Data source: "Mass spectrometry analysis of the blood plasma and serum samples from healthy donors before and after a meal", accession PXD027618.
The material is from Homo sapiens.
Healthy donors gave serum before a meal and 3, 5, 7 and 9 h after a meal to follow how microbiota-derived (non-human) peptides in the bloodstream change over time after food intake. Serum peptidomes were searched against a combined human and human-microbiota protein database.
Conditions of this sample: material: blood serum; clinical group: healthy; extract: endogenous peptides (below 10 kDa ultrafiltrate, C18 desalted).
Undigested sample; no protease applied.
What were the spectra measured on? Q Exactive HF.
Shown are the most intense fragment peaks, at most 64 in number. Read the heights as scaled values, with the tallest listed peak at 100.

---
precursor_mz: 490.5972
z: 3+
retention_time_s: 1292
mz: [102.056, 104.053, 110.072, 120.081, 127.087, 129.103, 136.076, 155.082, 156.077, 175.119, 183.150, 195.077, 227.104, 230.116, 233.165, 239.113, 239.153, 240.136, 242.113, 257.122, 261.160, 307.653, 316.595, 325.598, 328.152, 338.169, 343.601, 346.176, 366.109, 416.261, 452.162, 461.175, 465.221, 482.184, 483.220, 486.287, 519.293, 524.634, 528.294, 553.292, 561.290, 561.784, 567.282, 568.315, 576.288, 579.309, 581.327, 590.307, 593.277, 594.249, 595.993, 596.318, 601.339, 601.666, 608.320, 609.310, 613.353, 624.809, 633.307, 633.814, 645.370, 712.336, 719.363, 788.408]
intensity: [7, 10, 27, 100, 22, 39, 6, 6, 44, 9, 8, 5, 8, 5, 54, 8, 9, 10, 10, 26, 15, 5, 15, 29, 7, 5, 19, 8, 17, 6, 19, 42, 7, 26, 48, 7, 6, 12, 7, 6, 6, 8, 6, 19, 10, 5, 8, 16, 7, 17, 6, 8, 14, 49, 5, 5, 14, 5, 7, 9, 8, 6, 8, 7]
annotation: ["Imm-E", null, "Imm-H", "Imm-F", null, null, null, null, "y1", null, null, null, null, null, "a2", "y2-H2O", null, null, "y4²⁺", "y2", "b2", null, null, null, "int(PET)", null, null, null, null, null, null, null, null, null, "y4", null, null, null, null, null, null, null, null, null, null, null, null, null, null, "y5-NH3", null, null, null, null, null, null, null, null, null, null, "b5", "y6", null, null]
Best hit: FLQKQLTQPETH, confident, 99%
Calculated monoisotopic mass: 1468.7674 Da; Share of listed intensity explained: 39%; Cleavages seen: 6 of 11; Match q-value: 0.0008; From protein: Drebrin-like protein (DBNL, Q9UJU6); Protein positions: 285-296; Observed mass: 1468.770 Da